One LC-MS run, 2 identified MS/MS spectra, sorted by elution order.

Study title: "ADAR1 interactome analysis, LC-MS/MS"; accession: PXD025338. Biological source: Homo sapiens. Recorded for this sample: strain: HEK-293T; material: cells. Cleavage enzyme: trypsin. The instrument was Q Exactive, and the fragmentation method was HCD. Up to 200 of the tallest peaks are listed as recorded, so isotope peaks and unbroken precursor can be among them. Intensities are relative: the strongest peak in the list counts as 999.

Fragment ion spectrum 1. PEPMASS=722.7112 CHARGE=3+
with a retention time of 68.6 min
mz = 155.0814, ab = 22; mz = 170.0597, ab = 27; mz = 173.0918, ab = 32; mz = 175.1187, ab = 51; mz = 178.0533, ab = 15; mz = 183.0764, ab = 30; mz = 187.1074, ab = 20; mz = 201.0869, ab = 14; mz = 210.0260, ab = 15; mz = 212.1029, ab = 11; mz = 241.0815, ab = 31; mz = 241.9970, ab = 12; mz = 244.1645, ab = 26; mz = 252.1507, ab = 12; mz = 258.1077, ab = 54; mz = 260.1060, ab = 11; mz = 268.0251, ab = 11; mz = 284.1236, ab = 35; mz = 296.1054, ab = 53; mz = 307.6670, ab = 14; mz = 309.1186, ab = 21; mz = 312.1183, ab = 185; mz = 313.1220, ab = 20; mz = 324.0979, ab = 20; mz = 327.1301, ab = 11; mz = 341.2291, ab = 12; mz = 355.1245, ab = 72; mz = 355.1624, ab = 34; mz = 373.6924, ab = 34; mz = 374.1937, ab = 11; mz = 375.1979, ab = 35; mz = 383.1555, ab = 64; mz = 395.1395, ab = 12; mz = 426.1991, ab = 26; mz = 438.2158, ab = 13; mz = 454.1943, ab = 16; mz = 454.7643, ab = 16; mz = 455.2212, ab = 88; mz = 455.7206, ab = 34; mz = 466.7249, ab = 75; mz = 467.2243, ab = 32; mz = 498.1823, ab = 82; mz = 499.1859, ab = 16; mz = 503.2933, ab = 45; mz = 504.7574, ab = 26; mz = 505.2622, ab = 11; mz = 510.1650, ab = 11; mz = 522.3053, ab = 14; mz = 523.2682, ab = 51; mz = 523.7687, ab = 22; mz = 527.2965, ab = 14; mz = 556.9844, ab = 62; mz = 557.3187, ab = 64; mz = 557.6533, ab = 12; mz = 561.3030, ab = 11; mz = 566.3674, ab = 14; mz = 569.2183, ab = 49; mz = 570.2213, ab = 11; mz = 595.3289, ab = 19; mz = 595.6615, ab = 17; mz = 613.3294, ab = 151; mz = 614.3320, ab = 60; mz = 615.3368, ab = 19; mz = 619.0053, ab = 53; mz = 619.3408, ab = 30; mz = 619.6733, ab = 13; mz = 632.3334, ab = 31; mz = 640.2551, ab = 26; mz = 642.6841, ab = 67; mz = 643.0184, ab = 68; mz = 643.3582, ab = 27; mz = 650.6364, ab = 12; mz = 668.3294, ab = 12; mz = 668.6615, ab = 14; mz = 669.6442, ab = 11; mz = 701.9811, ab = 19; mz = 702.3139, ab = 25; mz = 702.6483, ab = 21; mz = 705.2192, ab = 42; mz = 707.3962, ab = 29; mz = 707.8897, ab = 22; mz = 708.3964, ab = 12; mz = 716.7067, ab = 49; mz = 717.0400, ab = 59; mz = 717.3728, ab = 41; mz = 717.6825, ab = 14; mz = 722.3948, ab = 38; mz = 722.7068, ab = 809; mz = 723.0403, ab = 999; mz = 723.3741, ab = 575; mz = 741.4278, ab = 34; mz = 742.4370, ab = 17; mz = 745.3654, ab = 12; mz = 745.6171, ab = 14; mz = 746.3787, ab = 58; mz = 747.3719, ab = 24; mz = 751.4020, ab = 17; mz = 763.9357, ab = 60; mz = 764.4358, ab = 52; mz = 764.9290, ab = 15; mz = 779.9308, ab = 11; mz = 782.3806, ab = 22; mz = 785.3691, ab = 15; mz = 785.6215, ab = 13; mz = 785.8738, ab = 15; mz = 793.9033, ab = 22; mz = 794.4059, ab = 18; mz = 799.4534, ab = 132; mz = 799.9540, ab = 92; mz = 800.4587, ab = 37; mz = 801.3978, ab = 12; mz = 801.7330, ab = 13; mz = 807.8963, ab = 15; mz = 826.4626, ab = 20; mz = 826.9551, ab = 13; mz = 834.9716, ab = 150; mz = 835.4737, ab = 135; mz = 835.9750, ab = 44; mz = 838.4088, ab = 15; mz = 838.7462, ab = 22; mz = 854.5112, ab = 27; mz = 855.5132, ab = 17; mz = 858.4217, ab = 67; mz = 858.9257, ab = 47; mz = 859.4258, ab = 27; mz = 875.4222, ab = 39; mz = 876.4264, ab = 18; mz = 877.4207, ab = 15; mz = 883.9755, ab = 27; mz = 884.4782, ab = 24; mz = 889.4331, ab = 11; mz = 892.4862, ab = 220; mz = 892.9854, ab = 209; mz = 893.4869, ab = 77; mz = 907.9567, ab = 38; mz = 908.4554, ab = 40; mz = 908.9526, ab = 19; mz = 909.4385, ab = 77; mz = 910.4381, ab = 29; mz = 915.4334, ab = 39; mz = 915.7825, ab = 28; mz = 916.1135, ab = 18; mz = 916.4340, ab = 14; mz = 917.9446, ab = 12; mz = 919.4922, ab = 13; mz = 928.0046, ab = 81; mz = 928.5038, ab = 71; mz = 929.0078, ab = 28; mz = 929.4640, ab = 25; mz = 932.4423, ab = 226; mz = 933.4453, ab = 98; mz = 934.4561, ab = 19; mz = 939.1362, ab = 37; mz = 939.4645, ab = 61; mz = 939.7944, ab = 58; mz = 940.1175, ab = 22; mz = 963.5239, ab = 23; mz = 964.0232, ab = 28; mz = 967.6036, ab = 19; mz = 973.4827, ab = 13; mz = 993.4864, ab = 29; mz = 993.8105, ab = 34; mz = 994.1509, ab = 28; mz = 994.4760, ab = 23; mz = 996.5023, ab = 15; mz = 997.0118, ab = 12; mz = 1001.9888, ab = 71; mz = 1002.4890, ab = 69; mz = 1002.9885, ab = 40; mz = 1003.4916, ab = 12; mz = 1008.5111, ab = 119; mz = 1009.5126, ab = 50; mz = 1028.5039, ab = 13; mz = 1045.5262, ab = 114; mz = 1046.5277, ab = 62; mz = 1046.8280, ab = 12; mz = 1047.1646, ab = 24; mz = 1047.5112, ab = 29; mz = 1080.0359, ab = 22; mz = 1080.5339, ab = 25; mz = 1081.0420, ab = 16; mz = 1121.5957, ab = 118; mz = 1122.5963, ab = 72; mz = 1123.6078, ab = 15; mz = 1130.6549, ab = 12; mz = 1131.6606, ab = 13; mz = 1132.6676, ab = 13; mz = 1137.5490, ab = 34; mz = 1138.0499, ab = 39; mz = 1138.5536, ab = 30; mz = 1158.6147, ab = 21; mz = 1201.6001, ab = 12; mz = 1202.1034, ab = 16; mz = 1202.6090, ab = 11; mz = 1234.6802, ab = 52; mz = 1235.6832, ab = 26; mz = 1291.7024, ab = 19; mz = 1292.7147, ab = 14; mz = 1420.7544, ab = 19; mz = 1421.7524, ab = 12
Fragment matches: {"175.1187": "y(1)", "375.1979": "y(3)", "503.2933": "y(4)", "252.1507": "y(4) 2+", "632.3334": "y(5)", "746.3787": "y(6)", "373.6924": "y(6) 2+", "875.4222": "y(7)", "438.2158": "y(7) 2+", "932.4423": "y(8)", "466.7249": "y(8) 2+", "1045.5262": "y(9)", "523.2682": "y(9) 2+", "1158.6147": "y(10)", "707.3962": "y(12) 2+", "763.9357": "y(13) 2+", "799.4534": "y(14) 2+", "834.9716": "y(15) 2+", "892.4862": "y(16) 2+", "928.0046": "y(17) 2+", "619.0053": "y(17) 3+", "963.5239": "y(18) 2+", "642.6841": "y(18) 3+", "241.0815": "b(2)", "312.1183": "b(3)", "383.1555": "b(4)", "498.1823": "b(5)", "569.2183": "b(6)", "640.2551": "b(7)", "909.4385": "b(9)", "455.2212": "b(9) 2+", "1008.5111": "b(10)", "504.7574": "b(10) 2+", "1121.5957": "b(11)", "561.3030": "b(11) 2+", "1234.6802": "b(12)", "1291.7024": "b(13)", "1420.7544": "b(14)", "996.5023": "b(19) 2+", "307.6670": "y(5)-H2O 2+", "1028.5039": "y(9)-NH3", "826.4626": "y(15)-NH3 2+", "883.9755": "y(16)-NH3 2+", "919.4922": "y(17)-NH3 2+", "284.1236": "a(3)", "355.1624": "a(4)", "716.7067": "precursor-H2O 3+", "722.7068": "precursor 3+", "173.0918": "int. EA-CO", "183.0764": "int. EA-H2O", "201.0869": "int. EA", "258.1077": "int. AAD", "341.2291": "int. ALR", "313.1220": "b(3) isotope", "374.1937": "y(6) 2+ isotope", "455.7206": "b(9) 2+ isotope", "467.2243": "y(8) 2+ isotope", "499.1859": "b(5) isotope", "505.2622": "b(10) 2+ isotope", "523.7687": "y(9) 2+ isotope", "570.2213": "b(6) isotope", "619.3408": "y(17) 3+ isotope", "619.6733": "y(17) 3+ 2nd isotope", "643.0184": "y(18) 3+ isotope", "643.3582": "y(18) 3+ 2nd isotope", "717.0400": "precursor-H2O 3+ isotope", "717.3728": "precursor-H2O 3+ 2nd isotope", "723.0403": "precursor 3+ isotope", "723.3741": "precursor 3+ 2nd isotope", "764.4358": "y(13) 2+ isotope", "799.9540": "y(14) 2+ isotope", "800.4587": "y(14) 2+ 2nd isotope", "835.4737": "y(15) 2+ isotope", "835.9750": "y(15) 2+ 2nd isotope", "876.4264": "y(7) isotope", "884.4782": "y(16)-NH3 2+ isotope", "892.9854": "y(16) 2+ isotope", "893.4869": "y(16) 2+ 2nd isotope", "910.4381": "b(9) isotope", "928.5038": "y(17) 2+ isotope", "929.0078": "y(17) 2+ 2nd isotope", "933.4453": "y(8) isotope", "934.4561": "y(8) 2nd isotope", "964.0232": "y(18) 2+ isotope", "997.0118": "b(19) 2+ isotope", "1009.5126": "b(10) isotope", "1046.5277": "y(9) isotope", "1122.5963": "b(11) isotope", "1123.6078": "b(11) 2nd isotope", "1235.6832": "b(12) isotope", "1292.7147": "b(13) isotope", "1421.7524": "b(14) isotope"}
Best candidate: (-17.03)-QEAADAALRVLIGENEKAER, 0.99
Monoisotopic mass: 2165.1077 Da; Precursor error: +1.9 ppm; Bonds covered: 17 of 19; Protein match: Double-stranded RNA-specific adenosine deaminase (ADAR, P55265)

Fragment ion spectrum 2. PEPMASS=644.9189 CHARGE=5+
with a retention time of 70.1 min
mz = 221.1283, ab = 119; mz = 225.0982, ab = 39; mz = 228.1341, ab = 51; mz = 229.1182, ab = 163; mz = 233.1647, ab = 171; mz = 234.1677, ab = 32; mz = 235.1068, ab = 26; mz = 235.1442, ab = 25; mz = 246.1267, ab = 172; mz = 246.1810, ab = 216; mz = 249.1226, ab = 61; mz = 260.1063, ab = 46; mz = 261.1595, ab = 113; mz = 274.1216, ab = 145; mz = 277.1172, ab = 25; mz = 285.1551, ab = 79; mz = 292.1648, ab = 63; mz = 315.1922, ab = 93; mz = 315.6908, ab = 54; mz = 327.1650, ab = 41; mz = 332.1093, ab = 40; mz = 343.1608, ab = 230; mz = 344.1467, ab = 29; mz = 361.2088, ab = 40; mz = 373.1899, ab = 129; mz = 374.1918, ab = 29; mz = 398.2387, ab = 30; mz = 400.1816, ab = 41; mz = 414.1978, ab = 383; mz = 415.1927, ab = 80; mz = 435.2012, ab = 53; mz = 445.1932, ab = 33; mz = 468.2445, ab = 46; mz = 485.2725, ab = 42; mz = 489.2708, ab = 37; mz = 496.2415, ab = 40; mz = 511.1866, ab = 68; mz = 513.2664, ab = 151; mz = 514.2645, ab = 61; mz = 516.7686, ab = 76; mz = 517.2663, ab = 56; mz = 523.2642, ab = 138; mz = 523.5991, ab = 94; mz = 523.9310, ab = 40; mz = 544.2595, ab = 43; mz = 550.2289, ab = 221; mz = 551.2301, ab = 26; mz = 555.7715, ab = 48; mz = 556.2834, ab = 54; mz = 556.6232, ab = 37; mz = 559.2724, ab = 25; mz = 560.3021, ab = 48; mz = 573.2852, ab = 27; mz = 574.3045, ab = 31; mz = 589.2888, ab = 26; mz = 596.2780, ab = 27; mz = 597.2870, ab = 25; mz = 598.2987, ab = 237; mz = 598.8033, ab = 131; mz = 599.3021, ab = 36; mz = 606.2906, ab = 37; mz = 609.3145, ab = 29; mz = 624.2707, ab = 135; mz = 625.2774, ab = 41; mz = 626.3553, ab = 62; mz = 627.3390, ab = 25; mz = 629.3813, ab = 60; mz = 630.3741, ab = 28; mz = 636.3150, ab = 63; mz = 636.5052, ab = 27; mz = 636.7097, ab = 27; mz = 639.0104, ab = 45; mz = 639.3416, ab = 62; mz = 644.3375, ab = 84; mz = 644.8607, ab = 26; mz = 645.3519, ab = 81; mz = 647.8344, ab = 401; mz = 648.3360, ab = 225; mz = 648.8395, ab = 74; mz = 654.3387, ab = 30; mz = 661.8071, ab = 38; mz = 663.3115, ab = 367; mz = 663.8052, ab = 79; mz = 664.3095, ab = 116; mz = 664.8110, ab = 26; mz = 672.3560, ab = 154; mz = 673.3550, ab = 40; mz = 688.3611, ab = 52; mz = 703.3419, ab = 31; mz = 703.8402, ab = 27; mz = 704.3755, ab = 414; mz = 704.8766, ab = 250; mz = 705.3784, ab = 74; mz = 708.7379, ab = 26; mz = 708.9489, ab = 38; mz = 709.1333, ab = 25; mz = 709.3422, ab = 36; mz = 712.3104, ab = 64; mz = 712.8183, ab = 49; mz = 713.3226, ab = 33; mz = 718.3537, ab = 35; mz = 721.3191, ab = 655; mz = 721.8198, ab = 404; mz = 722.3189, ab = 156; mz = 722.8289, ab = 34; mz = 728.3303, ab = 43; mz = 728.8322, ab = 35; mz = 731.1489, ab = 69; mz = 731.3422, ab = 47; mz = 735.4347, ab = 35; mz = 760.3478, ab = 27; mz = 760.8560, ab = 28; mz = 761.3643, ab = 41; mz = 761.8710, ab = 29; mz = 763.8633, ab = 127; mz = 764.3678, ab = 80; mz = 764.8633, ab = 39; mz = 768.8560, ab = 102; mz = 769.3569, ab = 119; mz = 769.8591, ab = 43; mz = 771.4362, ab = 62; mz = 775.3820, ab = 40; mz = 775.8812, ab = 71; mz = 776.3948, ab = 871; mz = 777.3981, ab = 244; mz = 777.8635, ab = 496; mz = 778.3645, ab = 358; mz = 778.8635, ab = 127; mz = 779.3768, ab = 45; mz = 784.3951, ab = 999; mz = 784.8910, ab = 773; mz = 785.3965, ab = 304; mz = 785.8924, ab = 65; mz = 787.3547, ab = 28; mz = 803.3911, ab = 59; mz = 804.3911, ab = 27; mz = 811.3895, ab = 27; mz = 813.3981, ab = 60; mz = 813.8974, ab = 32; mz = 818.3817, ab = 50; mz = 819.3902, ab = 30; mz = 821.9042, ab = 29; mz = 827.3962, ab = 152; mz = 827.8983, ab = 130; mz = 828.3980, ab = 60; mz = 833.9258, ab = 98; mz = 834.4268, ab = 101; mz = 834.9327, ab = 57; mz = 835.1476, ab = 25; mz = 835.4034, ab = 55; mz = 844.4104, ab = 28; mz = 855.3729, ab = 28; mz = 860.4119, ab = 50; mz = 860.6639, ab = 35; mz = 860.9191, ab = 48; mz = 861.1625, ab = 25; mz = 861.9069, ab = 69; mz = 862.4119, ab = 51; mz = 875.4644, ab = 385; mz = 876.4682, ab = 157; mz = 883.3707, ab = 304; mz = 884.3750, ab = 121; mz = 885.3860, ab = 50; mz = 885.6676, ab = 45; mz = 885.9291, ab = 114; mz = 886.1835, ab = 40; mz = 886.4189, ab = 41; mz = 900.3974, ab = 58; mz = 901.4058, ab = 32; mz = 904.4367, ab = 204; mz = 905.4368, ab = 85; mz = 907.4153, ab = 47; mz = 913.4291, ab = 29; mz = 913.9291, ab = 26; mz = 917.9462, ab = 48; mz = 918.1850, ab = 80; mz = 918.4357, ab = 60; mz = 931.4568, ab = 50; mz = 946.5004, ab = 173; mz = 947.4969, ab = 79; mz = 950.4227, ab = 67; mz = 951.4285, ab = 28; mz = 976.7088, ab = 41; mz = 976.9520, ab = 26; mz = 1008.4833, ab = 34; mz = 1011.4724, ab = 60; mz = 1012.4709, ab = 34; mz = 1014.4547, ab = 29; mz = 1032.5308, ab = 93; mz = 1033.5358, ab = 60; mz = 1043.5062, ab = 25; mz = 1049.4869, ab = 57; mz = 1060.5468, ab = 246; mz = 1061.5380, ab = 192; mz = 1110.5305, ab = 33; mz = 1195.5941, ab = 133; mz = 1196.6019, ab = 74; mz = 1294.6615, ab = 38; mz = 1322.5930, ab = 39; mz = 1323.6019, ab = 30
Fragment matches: {"246.1810": "y(2)", "361.2088": "y(3)", "489.2708": "y(4)", "560.3021": "y(5)", "688.3611": "y(6)", "803.3911": "y(7)", "904.4367": "y(8)", "1032.5308": "y(9)", "516.7686": "y(9) 2+", "1195.5941": "y(10)", "598.2987": "y(10) 2+", "1294.6615": "y(11)", "647.8344": "y(11) 2+", "704.3755": "y(12) 2+", "784.3951": "y(13) 2+", "523.2642": "y(13) 3+", "833.9258": "y(14) 2+", "556.2834": "y(14) 3+", "225.0982": "b(2)", "511.1866": "b(5)", "624.2707": "b(6)", "883.3707": "b(8)", "1011.4724": "b(9)", "1110.5305": "b(10)", "555.7715": "b(10) 2+", "606.2906": "b(11) 2+", "721.3191": "b(13) 2+", "777.8635": "b(14) 2+", "827.3962": "b(15) 2+", "907.4153": "b(16) 2+", "886.4189": "y(8)-H2O", "775.3820": "y(13)-H2O 2+", "775.8812": "y(13)-NH3 2+", "712.3104": "b(13)-H2O 2+", "768.8560": "b(14)-H2O 2+", "769.3569": "b(14)-NH3 2+", "596.2780": "a(6)", "855.3729": "a(8)", "228.1341": "int. NL", "246.1267": "int. LC(+57.02)-CO", "260.1063": "int. C(+57.02)V", "274.1216": "int. LC(+57.02)", "285.1551": "int. GNL", "292.1648": "int. YK", "332.1093": "int. TDD", "344.1467": "int. DDL", "373.1899": "int. LC(+57.02)V", "400.1816": "int. DGNL", "445.1932": "int. TDDL", "374.1918": "int. LC(+57.02)V isotope", "517.2663": "y(9) 2+ isotope", "523.5991": "y(13) 3+ isotope", "523.9310": "y(13) 3+ 2nd isotope", "556.6232": "y(14) 3+ isotope", "598.8033": "y(10) 2+ isotope", "599.3021": "y(10) 2+ 2nd isotope", "625.2774": "b(6) isotope", "648.3360": "y(11) 2+ isotope", "648.8395": "y(11) 2+ 2nd isotope", "704.8766": "y(12) 2+ isotope", "705.3784": "y(12) 2+ 2nd isotope", "712.8183": "b(13)-H2O 2+ isotope", "713.3226": "b(13)-H2O 2+ 2nd isotope", "721.8198": "b(13) 2+ isotope", "722.3189": "b(13) 2+ 2nd isotope", "769.8591": "b(14)-NH3 2+ isotope", "778.3645": "b(14) 2+ isotope", "778.8635": "b(14) 2+ 2nd isotope", "784.8910": "y(13) 2+ isotope", "785.3965": "y(13) 2+ 2nd isotope", "785.8924": "y(13) 2+ 3rd isotope", "804.3911": "y(7) isotope", "827.8983": "b(15) 2+ isotope", "828.3980": "b(15) 2+ 2nd isotope", "834.4268": "y(14) 2+ isotope", "834.9327": "y(14) 2+ 2nd isotope", "884.3750": "b(8) isotope", "885.3860": "b(8) 2nd isotope", "905.4368": "y(8) isotope", "1012.4709": "b(9) isotope", "1033.5358": "y(9) isotope", "1196.6019": "y(10) isotope"}
Best candidate: HSDGNLC(+57.02)VKVTDDLVC(+57.02)LVYKTDQAQDVK, 0.99
Monoisotopic mass: 3219.5540 Da; Precursor error: +1.3 ppm; Bonds covered: 21 of 27; Protein match: Signal recognition particle 9 kDa protein (SRP9, P49458)
Probably co-isolated: DINAVLIDMER, 2+, precursor 644.83. Ions: b(2) 229.1182, b(3) 343.1608, b(4) 414.1978, y(3) 435.2012, b(5) 513.2664, y(4) 550.2289, y(5) 663.3115, y(6) 776.3948, y(7) 875.4644, y(8) 946.5004, y(9) 1060.5468